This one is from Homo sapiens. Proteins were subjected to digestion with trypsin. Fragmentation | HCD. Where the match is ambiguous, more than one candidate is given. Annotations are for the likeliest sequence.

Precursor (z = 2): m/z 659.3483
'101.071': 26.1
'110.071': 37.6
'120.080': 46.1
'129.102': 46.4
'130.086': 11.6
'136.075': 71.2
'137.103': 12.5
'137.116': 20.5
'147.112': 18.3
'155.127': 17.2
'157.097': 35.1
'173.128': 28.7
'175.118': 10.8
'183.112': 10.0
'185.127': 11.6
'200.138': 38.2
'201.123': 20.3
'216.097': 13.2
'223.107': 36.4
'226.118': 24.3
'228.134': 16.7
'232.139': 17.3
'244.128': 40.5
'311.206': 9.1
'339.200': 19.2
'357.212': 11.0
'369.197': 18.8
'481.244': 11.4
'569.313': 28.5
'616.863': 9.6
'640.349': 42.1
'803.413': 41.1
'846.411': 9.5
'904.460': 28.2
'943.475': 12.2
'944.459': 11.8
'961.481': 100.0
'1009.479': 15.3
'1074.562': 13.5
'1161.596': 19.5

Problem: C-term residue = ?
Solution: R (arginine).

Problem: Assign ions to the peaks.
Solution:
* 175.118 = y1
* 232.139 = y2
* 369.197 = y3
* 569.313 = y5
* 640.349 = y6
* 803.413 = y7
* 904.460 = y8
* 961.481 = y9
* 481.244 = y9++
* 1074.562 = y10
* 1161.596 = y11
* 157.097 = b1
* 244.128 = b2
* 357.212 = b3
* 943.475 = y9-H2O
* 944.459 = y9-NH3
* 226.118 = b2-H2O
* 339.200 = b3-H2O
* 129.102 = a1
* 173.128 = SL-CO internal
* 183.112 = SL-H2O internal
* 201.123 = SL internal
* 110.071 = imm H
* 136.075 = imm Y

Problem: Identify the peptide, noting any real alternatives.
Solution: [+43.0058]-LSLGTYASLHGR
P(correct): 99%